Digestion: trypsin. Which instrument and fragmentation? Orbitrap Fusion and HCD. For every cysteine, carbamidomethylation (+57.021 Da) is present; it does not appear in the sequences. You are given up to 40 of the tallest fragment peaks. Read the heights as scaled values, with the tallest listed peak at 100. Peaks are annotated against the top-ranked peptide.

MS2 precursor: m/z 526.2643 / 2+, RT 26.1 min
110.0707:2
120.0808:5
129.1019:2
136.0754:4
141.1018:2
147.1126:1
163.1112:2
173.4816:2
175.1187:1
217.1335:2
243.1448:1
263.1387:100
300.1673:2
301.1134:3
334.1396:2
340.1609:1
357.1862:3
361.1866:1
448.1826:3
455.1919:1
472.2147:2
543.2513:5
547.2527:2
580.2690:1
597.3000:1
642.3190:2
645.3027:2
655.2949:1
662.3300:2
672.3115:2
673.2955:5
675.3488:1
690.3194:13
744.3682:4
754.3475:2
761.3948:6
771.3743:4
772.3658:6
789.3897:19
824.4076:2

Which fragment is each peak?
263.1387  y2
357.1862  b2
472.2147  b3
543.2513  b4
690.3194  b5
789.3897  b6
340.1609  b2-NH3
455.1919  b3-NH3
672.3115  b5-H2O
673.2955  b5-NH3
771.3743  b6-H2O
772.3658  b6-NH3
761.3948  a6
301.1134  internal NDA
334.1396  internal DAF
448.1826  internal NDAF
120.0808  imm. F

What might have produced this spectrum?
K[GG]NDAFVPF
Confidence: 99%

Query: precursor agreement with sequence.
The calculated value is m/z 526.2640, and the resulting error is +0.6 ppm.

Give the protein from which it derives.
Cytochrome P450 2A5 (Cyp2a5, P20852), residues 425 to 432.